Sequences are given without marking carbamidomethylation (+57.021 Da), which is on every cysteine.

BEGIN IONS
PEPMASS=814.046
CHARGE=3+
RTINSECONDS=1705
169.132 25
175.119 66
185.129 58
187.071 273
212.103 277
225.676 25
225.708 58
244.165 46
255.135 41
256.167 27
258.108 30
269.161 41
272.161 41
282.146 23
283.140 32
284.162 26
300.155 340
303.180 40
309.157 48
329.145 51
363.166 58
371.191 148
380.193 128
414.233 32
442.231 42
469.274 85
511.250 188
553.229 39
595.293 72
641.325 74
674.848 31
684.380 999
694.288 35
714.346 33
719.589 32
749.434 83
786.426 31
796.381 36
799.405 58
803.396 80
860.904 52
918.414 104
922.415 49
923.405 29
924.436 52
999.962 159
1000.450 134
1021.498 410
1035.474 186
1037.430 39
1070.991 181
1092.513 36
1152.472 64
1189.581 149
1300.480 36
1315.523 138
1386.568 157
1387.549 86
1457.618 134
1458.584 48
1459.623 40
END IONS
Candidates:
#1 N[+0.9840]ALAAYDDQERQQHDPQGVGAR	firm, 98%
Matched intensity: 49%
Cleavages seen: 12 of 21
Order not fixed by the main ion series: N1-A2, Q9-E10, R11-H14, P16-V19, G20-A21
Peak assignments:
| m/z | ion |
|---|---|
| 684.380 | y7 |
| 300.155 | b3 |
| 187.071 | b2 |
| 1035.474 | y18++ |
| 1070.991 | y19++ |
| 999.962 | y17++ |
| 371.191 | b4 |
| 918.414 | y16++ |
| 803.396 | y14++ |
| 175.119 | y1 |
| 185.129 | internal AL |
| 799.405 | y8 |
| 860.904 | y15++ |
| 442.231 | b5 |
| 272.161 | a3 |
| 303.180 | y3 |
| 283.140 | internal PQG |
| 414.233 | a5 |
| 674.848 | y12++ |
| 258.108 | internal QE |
| 256.167 | internal ALA |
| 282.146 | b3-H2O |

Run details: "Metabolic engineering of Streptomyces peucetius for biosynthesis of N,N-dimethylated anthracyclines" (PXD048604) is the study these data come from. Organism(s): Streptomyces peucetius subsp. caesius. Protease for the digest: trypsin. Spectra were acquired by HCD fragmentation; the instrument was Q Exactive HF.